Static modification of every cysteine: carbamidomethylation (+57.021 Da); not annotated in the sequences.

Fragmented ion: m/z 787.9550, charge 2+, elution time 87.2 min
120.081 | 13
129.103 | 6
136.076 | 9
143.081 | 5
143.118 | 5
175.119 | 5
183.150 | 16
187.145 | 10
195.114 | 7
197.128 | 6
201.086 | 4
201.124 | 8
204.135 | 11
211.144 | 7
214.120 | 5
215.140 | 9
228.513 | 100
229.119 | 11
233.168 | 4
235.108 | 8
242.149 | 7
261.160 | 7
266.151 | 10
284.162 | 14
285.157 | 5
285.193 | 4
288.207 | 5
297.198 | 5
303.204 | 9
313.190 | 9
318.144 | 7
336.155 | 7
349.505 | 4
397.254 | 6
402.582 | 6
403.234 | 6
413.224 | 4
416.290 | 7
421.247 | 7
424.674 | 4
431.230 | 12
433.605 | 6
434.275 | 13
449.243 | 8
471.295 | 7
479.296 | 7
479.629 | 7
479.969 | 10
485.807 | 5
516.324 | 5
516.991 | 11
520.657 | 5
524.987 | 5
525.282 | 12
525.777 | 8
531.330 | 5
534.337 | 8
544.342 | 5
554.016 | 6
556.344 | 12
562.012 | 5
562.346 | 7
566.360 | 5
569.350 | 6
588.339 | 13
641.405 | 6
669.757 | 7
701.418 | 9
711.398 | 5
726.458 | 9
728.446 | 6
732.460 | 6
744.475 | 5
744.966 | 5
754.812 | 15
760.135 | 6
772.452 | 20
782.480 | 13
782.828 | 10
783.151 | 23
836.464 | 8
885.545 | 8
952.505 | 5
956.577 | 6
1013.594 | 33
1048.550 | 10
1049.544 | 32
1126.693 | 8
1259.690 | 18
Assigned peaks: no ion series assigned
Suggested sequence: none found
Neutral mass: 1573.895 Da

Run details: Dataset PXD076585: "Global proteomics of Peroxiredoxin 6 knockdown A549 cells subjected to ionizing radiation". The sample analysed here came from Homo sapiens. For digestion, trypsin was used. Data were collected with HCD fragmentation on Orbitrap Exploris 480.